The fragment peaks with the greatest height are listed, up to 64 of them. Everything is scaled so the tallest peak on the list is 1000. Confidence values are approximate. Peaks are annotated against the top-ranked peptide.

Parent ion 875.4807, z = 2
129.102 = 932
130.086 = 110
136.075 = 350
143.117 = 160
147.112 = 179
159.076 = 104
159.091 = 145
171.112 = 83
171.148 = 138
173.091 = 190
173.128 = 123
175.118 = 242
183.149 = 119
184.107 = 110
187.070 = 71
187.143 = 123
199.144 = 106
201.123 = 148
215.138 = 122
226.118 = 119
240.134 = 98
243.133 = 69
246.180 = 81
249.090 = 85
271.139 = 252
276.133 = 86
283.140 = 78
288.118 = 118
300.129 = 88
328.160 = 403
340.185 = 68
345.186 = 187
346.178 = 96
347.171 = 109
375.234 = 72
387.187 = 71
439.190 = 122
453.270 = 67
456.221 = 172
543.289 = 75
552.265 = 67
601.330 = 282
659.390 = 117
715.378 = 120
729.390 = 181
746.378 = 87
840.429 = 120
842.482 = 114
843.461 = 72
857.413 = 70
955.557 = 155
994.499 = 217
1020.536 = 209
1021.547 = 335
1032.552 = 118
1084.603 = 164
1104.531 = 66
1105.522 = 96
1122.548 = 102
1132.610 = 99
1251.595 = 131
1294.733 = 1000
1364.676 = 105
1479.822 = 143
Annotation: 175.118 = y1 +R, 375.234 = y3 +SL, 601.330 = y5 +PE, 729.390 = y6 +Q, 842.482 = y7 +I, 955.557 = y8 +L, 1084.603 = y9 +E, 1294.733 = y11 +PI, 1479.822 = y13 +GQ, 271.139 = b2 +(cam)-VN, 328.160 = b3 +G, 456.221 = b4 +Q, 439.190 = b4-NH3, 1132.610 = b10-NH3, 129.102 = a1, 173.128 = int SL-CO, 201.123 = int SL, 215.138 = int IE-CO, 226.118 = int QP, 243.133 = int IE, 283.140 = int GQP, 300.129 = int NGQ, 340.185 = int PIE, 453.270 = int PIEL
Putative peptide: (cam)-VNGQPIELIQPESLR
Estimated probability: 0.70
Neutral mass: 1748.947 Da

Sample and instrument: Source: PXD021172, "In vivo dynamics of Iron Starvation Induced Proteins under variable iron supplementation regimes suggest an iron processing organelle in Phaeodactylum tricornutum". Organism(s): Phaeodactylum tricornutum. Conditions of this sample: material: cells. The peptides come from proteins digested with trypsin. Mass spectrometer used: Q Exactive Plus.